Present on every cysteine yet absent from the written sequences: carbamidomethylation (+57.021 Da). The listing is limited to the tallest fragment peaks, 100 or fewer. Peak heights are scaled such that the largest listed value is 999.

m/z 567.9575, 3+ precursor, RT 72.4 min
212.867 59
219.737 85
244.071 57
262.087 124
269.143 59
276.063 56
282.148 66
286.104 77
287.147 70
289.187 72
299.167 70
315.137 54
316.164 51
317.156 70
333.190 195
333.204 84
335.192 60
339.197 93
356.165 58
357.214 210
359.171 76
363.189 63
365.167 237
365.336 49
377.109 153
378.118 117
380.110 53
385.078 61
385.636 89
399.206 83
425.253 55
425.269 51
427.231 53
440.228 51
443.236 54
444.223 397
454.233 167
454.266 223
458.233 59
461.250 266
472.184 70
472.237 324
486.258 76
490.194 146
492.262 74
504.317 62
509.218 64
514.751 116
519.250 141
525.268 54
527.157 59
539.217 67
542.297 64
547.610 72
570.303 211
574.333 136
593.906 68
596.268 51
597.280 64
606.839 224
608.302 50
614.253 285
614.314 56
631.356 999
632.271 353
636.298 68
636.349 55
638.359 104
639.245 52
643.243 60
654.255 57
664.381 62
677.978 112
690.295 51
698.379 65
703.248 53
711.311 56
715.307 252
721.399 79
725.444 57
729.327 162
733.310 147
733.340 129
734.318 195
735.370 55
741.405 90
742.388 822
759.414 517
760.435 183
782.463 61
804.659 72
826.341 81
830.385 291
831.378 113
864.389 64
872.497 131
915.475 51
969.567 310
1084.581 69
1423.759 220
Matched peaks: 333.190 y2, 461.250 y3, 574.333 y4, 631.356 y5, 759.414 y6, 872.497 y7, 969.567 y8, 1084.581 y9, 606.839 y10++, 262.087 b2, 377.109 b3, 490.194 b4, 733.310 b6, 830.385 b7, 472.237 b8++, 316.164 y2-NH3, 444.223 y3-NH3, 742.388 y6-NH3, 1423.759 y12-NH3, 244.071 b2-H2O, 472.184 b4-H2O, 715.307 b6-H2O, 276.063 int CD, 357.214 int DIK, 427.231 int QGIQ, 454.266 int IKDP
ID: TCDIKDPLQGIQWK
Conf.: 0.99
Also possible: none
PTMs: only the fixed ones
Molecular formula: C75H120N20O23S
Intensity explained: 50%
Residues whose order the peaks leave open: T1-C2, W13-K14

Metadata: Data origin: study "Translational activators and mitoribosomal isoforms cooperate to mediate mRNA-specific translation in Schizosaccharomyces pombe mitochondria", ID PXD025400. The specimen is from Schizosaccharomyces pombe 927. Conditions of this sample: material: mitochondria; extract: anti-cMyc immunoprecipitate. Cleavage enzyme: trypsin. Measured on timsTOF Pro.